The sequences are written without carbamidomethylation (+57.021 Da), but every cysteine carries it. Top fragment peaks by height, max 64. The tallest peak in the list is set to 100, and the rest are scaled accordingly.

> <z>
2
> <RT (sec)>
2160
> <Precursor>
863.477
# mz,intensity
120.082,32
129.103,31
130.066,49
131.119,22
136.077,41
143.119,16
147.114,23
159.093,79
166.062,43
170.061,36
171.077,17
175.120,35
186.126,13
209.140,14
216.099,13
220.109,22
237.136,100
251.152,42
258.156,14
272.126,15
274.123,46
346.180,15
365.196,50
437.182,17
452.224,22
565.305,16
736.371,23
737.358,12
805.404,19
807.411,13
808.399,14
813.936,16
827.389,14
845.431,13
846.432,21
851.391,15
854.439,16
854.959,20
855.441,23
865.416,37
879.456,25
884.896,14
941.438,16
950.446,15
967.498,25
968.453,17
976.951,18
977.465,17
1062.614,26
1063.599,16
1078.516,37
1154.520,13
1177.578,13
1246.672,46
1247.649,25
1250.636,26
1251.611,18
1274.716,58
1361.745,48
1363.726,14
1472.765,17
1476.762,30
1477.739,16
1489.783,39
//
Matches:
1. VHQSPDGTLLIYNLR (prob. 99%)
Mods: none; Elemental formula: C77H124N22O23; Calculated mass: 1724.9210 Da; Share of listed intensity explained: 30%; Bonds covered: 7 of 14; Protein match: Papilin (PAPLN, O95428); Protein's organism: Homo sapiens; Order not shown by the fragments: P5-D6, G7-I11, Y12-L14
Peak identities:
| m/z | ion |
|---|---|
| 136.077 | immonium Y |
| 175.120 | y1 |
| 209.140 | a2 |
| 237.136 | b2 |
| 365.196 | b3 |
| 452.224 | b4 |
| 565.305 | y4 |
| 813.936 | y14^2+ |
| 854.959 | p-17^2+ |
| 1062.614 | y9 |
| 1274.716 | y11 |
| 1361.745 | y12 |
| 1472.765 | y13-17 |
| 1489.783 | y13 |

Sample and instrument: The sample originates from Homo sapiens. Conditions of this sample: material: kidney biopsy, formalin-fixed paraffin-embedded; clinical group: focal segmental glomerulosclerosis (children). Proteolysis: trypsin. Instrument: Q Exactive HF; fragmentation: HCD.